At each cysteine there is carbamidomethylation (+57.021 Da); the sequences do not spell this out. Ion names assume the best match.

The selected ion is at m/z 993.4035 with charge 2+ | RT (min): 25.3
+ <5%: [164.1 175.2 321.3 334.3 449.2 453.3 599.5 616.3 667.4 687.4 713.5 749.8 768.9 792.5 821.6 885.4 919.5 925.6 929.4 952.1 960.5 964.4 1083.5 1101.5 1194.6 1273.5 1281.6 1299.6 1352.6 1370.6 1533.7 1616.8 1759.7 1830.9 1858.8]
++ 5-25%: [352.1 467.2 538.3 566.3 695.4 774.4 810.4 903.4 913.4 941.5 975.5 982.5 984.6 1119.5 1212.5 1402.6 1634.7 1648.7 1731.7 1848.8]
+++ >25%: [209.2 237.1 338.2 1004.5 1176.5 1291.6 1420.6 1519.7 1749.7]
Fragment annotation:
m/z 175.2: y1 +R
m/z 338.2: y2 +Y
m/z 453.3: y3 +D
m/z 616.3: y4 +Y
m/z 687.4: y5 +A
m/z 774.4: y6 +S
m/z 903.4: y7 +E
m/z 1004.5: y8 +T
m/z 1119.5: y9 +D
m/z 1176.5: y10 +G
m/z 1291.6: y11 +D
m/z 1420.6: y12 +E
m/z 1519.7: y13 +V
m/z 1634.7: y14 +D
m/z 1749.7: y15 +D
m/z 1848.8: y16 +V
m/z 237.1: b2 +HV
m/z 352.1: b3 +D
m/z 467.2: b4 +D
m/z 566.3: b5 +V
m/z 695.4: b6 +E
m/z 810.4: b7 +D
m/z 982.5: b9 +GD
m/z 1083.5: b10 +T
m/z 1212.5: b11 +E
m/z 1299.6: b12 +S
m/z 1370.6: b13 +A
m/z 1533.7: b14 +Y
m/z 1648.7: b15 +D
m/z 321.3: y2-NH3
m/z 885.4: y7-H2O
m/z 1101.5: y9-H2O
m/z 1273.5: y11-H2O
m/z 1402.6: y12-H2O
m/z 1616.8: y14-H2O
m/z 1731.7: y15-H2O
m/z 1830.9: y16-H2O
m/z 334.3: b3-H2O
m/z 449.2: b4-H2O
m/z 792.5: b7-H2O
m/z 964.4: b9-H2O
m/z 1194.6: b11-H2O
m/z 1281.6: b12-H2O
m/z 1352.6: b13-H2O
m/z 209.2: a2
m/z 538.3: a5
m/z 667.4: a6
m/z 984.6: parent-H2O++
Candidate: HVDDVEDGDTESAYDYR
Confidence: 0.99
Mods: none
Elemental formula: C82H116N22O36
Calculated mass: 1984.7923 Da
Bonds covered: 16 of 16
Residues the ladder does not order: none

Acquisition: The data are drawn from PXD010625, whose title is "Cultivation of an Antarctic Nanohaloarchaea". The proteins were cleaved with trypsin. Mass spectrometer used: Orbitrap Fusion Lumos. Fragment tolerance: 0.5 m/z.